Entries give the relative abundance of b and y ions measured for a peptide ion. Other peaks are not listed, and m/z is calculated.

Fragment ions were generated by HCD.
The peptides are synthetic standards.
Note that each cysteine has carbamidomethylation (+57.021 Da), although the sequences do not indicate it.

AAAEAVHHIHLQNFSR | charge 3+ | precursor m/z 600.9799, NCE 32
143.081 900 [b2]
175.119 140 [y1]
214.119 373 [b3]
262.151 38 [y2]
343.161 279 [b4]
382.706 46 [y6++]
409.219 118 [y3]
414.198 128 [b5]
451.236 326 [y7++]
507.778 72 [y8++]
513.267 36 [b6]
519.267 135 [b10++]
523.262 209 [y4]
576.307 705 [y9++]
644.837 999 [y10++]
650.326 73 [b7]
651.321 467 [y5]
694.371 440 [y11++]
729.889 857 [y12++]
764.405 445 [y6]
770.394 25 [b14++]
787.385 105 [b8]
794.411 571 [y13++]
829.929 1000 [y14++]
865.448 181 [y15++]
900.469 101 [b9]
901.464 788 [y7]
1014.548 427 [y8]
1151.607 348 [y9]
1288.666 65 [y10]

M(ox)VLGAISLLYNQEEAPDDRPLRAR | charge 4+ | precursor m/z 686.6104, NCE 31
175.119 171 [y1]
247.111 711 [b2]
360.195 601 [b3]
384.751 379 [y6++]
442.265 679 [y7++]
488.254 195 [b5]
518.266 102 [y13+++]
548.305 233 [y9++]
556.280 170 [y14+++]
583.823 340 [y10++]
601.338 190 [b6]
610.634 304 [y15+++]
648.329 728 [y16+++]
648.344 728 [y11++]
712.866 472 [y12++]
715.035 279 [y18+++]
752.729 219 [y19+++]
776.408 250 [y20+++]
776.895 415 [y13++]
795.415 752 [y21+++]
801.454 269 [b8]
833.110 706 [y22+++]
833.428 885 [b22+++]
915.448 1000 [y15++]
971.990 439 [y16++]
1072.048 292 [y18++]

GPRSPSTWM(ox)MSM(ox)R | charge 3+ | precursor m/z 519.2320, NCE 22
175.119 80 [y1]
248.137 56 [b5++]
270.617 50 [y4++]
291.653 22 [b6++]
322.154 41 [y2]
342.177 85 [b7++]
344.135 294 [y5++]
398.215 32 [b4]
409.186 288 [y3]
435.217 462 [b8++]
437.174 603 [y6++]
487.698 132 [y7++]
508.735 636 [b9++]
540.227 930 [y4]
574.255 119 [b10++]
579.741 22 [y9++]
582.299 172 [b6]
617.771 25 [b11++]
623.257 174 [y10++]
683.347 627 [b7]
687.262 1000 [y5]
869.426 166 [b8]
873.342 188 [y6]
974.389 27 [y7]

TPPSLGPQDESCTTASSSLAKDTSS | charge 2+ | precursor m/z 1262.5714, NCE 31
199.108 756 [b2]
383.193 523 [b4]
496.277 471 [b5]
537.251 1000 [y5]
553.298 345 [b6]
608.289 653 [y6]
721.373 357 [y7]
808.405 286 [y8]
895.437 226 [y9]
982.469 461 [y10]
1022.479 254 [b10]
1053.506 472 [y11]
1071.479 194 [y21++]
1154.554 380 [y12]
1163.521 460 [y23++]
1212.048 865 [y24++]
1269.542 204 [b12]
1502.664 241 [y15]
1631.707 303 [y16]

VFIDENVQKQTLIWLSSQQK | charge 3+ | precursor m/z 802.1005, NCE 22
147.113 80 [y1]
159.090 125 [imm. W]
247.144 300 [b2]
275.171 67 [y2]
360.228 71 [b3]
403.230 73 [y3]
438.732 218 [y7++]
475.255 44 [b4]
490.262 353 [y4]
495.274 155 [y8++]
577.294 810 [y5]
601.314 92 [b10++]
604.298 40 [b5]
651.838 528 [b11++]
690.378 636 [y6]
708.380 504 [b12++]
718.341 56 [b6]
730.417 62 [y12++]
764.922 473 [b13++]
794.446 80 [y13++]
817.409 72 [b7]
843.981 52 [y14++]
857.962 319 [b14++]
876.457 1000 [y7]
901.002 64 [y15++]
914.504 138 [b15++]
945.468 70 [b8]
958.020 67 [b16++]
965.523 58 [y16++]
989.541 473 [y8]
1023.037 159 [y17++]
1073.563 28 [b9]
1079.579 294 [y18++]
1102.625 89 [y9]
1129.594 30 [b19++]
1153.113 34 [y19++]
1201.621 26 [b10]
1203.673 49 [y10]
1302.669 46 [b11]
1331.732 20 [y11]
1415.753 112 [b12]
1528.837 116 [b13]

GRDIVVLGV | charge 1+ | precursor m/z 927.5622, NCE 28
214.130 508 [b2]
329.157 859 [b3]
541.309 645 [b5]
640.378 844 [b6]
753.462 1000 [b7]
810.483 762 [b8]

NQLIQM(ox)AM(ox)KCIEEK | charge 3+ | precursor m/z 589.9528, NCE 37
147.113 888 [y1]
243.109 1000 [b2]
276.155 557 [y2]
356.193 264 [b3]
403.707 64 [y6++]
405.198 249 [y3]
469.277 31 [b4]
477.225 51 [y7++]
512.744 76 [y8++]
518.282 165 [y4]
586.261 178 [y9++]
650.291 154 [y10++]
678.313 339 [y5]
706.833 240 [y11++]
763.375 41 [y12++]
806.408 267 [y6]
953.443 72 [y7]
1024.480 165 [y8]
1171.516 106 [y9]

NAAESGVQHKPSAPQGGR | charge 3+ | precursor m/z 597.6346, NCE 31
175.119 22 [y1]
186.087 375 [b2]
257.124 172 [b3]
257.640 27 [y5++]
385.201 38 [y8++]
386.167 54 [b4]
449.249 47 [y9++]
514.273 98 [y5]
517.778 60 [y10++]
560.281 43 [b11++]
581.807 56 [y11++]
631.342 41 [y12++]
659.852 134 [y13++]
703.368 521 [y14++]
767.890 514 [y15++]
769.395 594 [y8]
803.408 1000 [y16++]
838.927 81 [y17++]
897.490 64 [y9]
1034.549 49 [y10]

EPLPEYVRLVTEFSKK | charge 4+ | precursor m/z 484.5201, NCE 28
147.113 21 [y1]
227.103 31 [b2]
255.158 10 [y4++]
275.208 3 [y2]
340.187 3 [b3]
362.240 9 [y3]
369.889 3 [y9+++]
370.203 4 [y6++]
402.912 4 [y10+++]
437.239 1 [b4]
457.266 15 [y11+++]
500.280 10 [y12+++]
509.308 19 [y4]
532.631 1000 [y13+++]
554.330 5 [y9++]
570.326 55 [y14+++]
603.864 14 [y10++]
638.351 7 [y5]
685.396 78 [y11++]
739.398 18 [y6]
749.917 57 [y12++]
798.443 24 [y13++]

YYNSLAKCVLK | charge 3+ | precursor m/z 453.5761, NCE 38
147.113 899 [y1]
260.197 484 [y2]
324.199 43 [y5++]
327.134 205 [b2]
359.265 229 [y3]
359.718 104 [y6++]
416.260 109 [y7++]
459.776 268 [y8++]
516.797 159 [y9++]
519.296 750 [y4]
598.329 51 [y10++]
647.391 521 [y5]
718.428 1000 [y6]
831.512 371 [y7]
918.544 417 [y8]
1000.456 36 [b8]
1032.587 144 [y9]